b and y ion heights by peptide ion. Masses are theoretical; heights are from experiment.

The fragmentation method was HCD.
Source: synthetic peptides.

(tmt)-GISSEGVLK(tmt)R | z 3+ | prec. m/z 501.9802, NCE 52
175.119,100 "y1"
287.192,72 "b1"
400.276,47 "b2"
401.279,19 "y5(2+)"
487.308,45 "b3"
574.340,38 "b4"
609.374,3 "y9(2+)"
703.382,35 "b5"
760.404,53 "b6"
801.551,5 "y5"
859.472,10 "b7"
1017.625,4 "y7"

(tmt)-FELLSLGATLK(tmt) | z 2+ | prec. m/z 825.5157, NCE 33
376.276,96 "y1"
377.239,49 "b1"
489.360,35 "y2"
506.281,100 "b2"
590.407,37 "y3"
619.365,80 "b3"
661.445,22 "y4"
718.466,92 "y5"
732.449,77 "b4"
819.481,49 "b5"
831.550,33 "y6"
918.582,57 "y7"
932.565,21 "b6"
989.587,14 "b7"
1031.666,27 "y8"
1060.624,13 "b8"
1144.750,16 "y9"
1161.672,10 "b9"
1273.793,12 "y10"
1274.756,8 "b10"

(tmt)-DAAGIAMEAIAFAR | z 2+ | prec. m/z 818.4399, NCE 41
175.119,65 "y1"
246.156,11 "y2"
345.197,89 "b1"
393.224,11 "y3"
416.234,50 "b2"
464.262,17 "y4"
487.271,39 "b3"
544.293,69 "b4"
577.346,6 "y5"
648.383,37 "y6"
657.377,65 "b5"
728.414,100 "b6"
777.425,8 "y7"
859.455,29 "b7"
908.466,11 "y8"
979.503,24 "y9"
988.497,36 "b8"
1059.534,35 "b9"
1092.587,6 "y10"
1149.609,19 "y11"
1172.618,7 "b10"
1220.646,15 "y12"
1243.655,4 "b11"
1291.683,47 "y13"
1390.724,2 "b12"

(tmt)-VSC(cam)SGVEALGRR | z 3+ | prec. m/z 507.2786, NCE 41
175.119,100 "y1"
194.624,2 "y3(2+)"
251.166,4 "y4(2+)"
286.685,16 "y5(2+)"
329.239,18 "b1"
331.220,30 "y2"
351.206,5 "y6(2+)"
388.242,7 "y3"
400.741,2 "y7(2+)"
416.271,22 "b2"
429.251,2 "y8(2+)"
472.767,3 "y9(2+)"
501.326,4 "y4"
552.783,2 "y10(2+)"
572.363,9 "y5"
576.301,17 "b3"
596.299,12 "y11(2+)"
663.333,19 "b4"
673.358,5 "b11(2+)"
701.405,10 "y6"
720.355,77 "b5"
800.474,2 "y7"
819.423,18 "b6"
857.495,2 "y8"
944.527,2 "y9"
948.466,11 "b7"
1019.503,4 "b8"
1191.590,5 "y11"

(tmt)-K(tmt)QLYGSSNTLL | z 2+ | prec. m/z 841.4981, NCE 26
245.186,2 "y2"
524.831,4 "b5(2+)"
568.347,7 "b6(2+)"
587.428,4 "b1"
611.863,10 "b7(2+)"
668.885,44 "b8(2+)"
715.487,4 "b2"
719.409,100 "b9(2+)"
775.951,56 "b10(2+)"
828.571,5 "b3"
854.425,1 "y8"
991.634,5 "b4"
1048.656,3 "b5"
1135.688,3 "b6"
1222.720,2 "b7"
1336.763,3 "b8"
1437.810,2 "b9"

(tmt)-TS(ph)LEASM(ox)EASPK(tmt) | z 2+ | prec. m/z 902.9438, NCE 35
331.218,19 "b1"
376.276,15 "y1"
473.328,100 "y2"
498.216,5 "b2"
560.361,23 "y3"
611.300,2 "b3"
631.398,19 "y4"
740.343,9 "b4"
760.440,7 "y5"
811.380,5 "b5"
994.508,5 "y7"
1065.545,5 "y8"
1194.587,2 "y9"

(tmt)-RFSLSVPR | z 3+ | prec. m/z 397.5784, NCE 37
136.589,2 "y2(2+)"
175.119,47 "y1"
193.639,28 "b1(2+)"
267.173,11 "b2(2+)"
272.172,63 "y2"
310.690,12 "b3(2+)"
367.232,9 "b4(2+)"
371.240,18 "y3"
386.271,4 "b1"
410.748,61 "b5(2+)"
458.272,100 "y4"
460.282,16 "b6(2+)"
571.356,19 "y5"
620.372,3 "b3"
658.388,15 "y6"
733.456,4 "b4"
805.457,13 "y7"
820.488,14 "b5"
919.556,1 "b6"

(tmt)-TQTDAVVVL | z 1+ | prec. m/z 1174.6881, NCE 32
331.218,11 "b1"
459.276,17 "b2"
560.324,10 "b3"
675.351,76 "b4"
746.388,75 "b5"
845.457,100 "b6"
944.525,83 "b7"
1043.593,38 "b8"

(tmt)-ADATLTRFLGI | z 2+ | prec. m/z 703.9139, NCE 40
132.102,6 "y1"
189.123,16 "y2"
301.207,30 "b1"
302.207,7 "y3"
416.234,100 "b2"
449.276,4 "y4"
479.780,50 "b7(2+)"
487.271,26 "b3"
553.314,12 "b8(2+)"
553.814,4 "y10(2+)"
588.319,65 "b4"
605.377,7 "y5"
609.856,10 "b9(2+)"
638.367,14 "b10(2+)"
701.403,59 "b5"
706.425,9 "y6"
802.451,15 "b6"
920.556,7 "y8"
991.594,55 "y9"
1106.620,13 "y10"

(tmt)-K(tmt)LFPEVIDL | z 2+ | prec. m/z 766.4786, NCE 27
247.129,4 "y2"
360.213,3 "y3"
537.342,17 "b5(2+)"
586.876,60 "b6(2+)"
643.418,91 "b7(2+)"
685.377,10 "y6"
700.931,100 "b8(2+)"
832.445,1 "y7"
847.581,13 "b3"
1073.676,3 "b5"
1172.744,6 "b6"
1285.828,2 "b7"

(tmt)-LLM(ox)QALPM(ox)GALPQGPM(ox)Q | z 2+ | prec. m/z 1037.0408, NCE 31
147.076,2 "y1"
294.112,9 "y2"
343.254,3 "b1"
391.165,33 "y3"
448.186,44 "y4"
456.338,4 "b2"
576.245,3 "y5"
603.374,3 "b3"
673.297,100 "y6"
731.432,6 "b4"
786.381,7 "y7"
802.469,24 "b5"
915.553,72 "b6"
1158.528,3 "y11"
1216.663,2 "b9"
1287.700,12 "b10"
1400.784,21 "b11"
1625.896,2 "b13"

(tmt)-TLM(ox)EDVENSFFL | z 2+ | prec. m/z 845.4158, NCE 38
132.102,3 "y1"
279.170,43 "y2"
331.218,7 "b1"
444.302,21 "b2"
591.337,35 "b3"
720.380,15 "b4"
835.407,100 "b5"
934.475,58 "b6"
1063.518,39 "b7"
1177.561,11 "b8"
1264.593,11 "b9"
1411.661,3 "b10"